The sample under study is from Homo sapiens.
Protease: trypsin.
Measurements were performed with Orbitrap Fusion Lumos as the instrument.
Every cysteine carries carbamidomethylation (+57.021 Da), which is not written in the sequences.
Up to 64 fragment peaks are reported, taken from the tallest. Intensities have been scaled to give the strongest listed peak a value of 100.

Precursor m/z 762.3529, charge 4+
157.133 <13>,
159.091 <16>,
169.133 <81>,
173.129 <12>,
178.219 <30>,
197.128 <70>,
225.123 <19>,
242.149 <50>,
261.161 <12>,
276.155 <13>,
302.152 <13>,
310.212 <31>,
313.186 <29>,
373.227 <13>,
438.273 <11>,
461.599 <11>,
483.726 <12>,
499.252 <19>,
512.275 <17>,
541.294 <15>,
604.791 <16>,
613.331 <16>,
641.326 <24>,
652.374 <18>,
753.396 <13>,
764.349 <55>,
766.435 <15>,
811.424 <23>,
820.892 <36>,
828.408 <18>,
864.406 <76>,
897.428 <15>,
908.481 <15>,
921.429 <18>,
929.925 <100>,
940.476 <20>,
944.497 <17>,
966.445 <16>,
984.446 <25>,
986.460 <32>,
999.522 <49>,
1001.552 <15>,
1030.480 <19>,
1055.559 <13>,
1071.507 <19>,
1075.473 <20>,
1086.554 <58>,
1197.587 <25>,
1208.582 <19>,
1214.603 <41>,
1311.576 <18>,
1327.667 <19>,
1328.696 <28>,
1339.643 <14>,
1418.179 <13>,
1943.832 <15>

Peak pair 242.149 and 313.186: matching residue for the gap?
Peak-to-peak difference 71.037; matches alanine (A), residue mass 71.037.

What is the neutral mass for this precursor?
By the relation M = (m/z − 1.00728) × 4, M is 3045.382 Da.

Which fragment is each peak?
{"929.925": "y16^2", "864.406": "y15^2", "764.349": "y13^2", "242.149": "b2", "820.892": "y14^2", "986.460": "y17^2", "313.186": "b3", "641.326": "y5", "811.424": "y7", "940.476": "y8", "1075.473": "b10", "225.123": "b2-NH3", "1208.582": "y10", "1071.507": "y9", "921.429": "y16-NH3^2", "828.408": "b8", "512.275": "y4", "604.791": "y10^2", "541.294": "b5", "897.428": "b9-H2O", "276.155": "y2"}

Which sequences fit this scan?
IQAIDATDSCIMSIGFDHMEGLEHVEK (confident)

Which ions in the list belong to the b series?
b2, b3, b5, b8 and b10.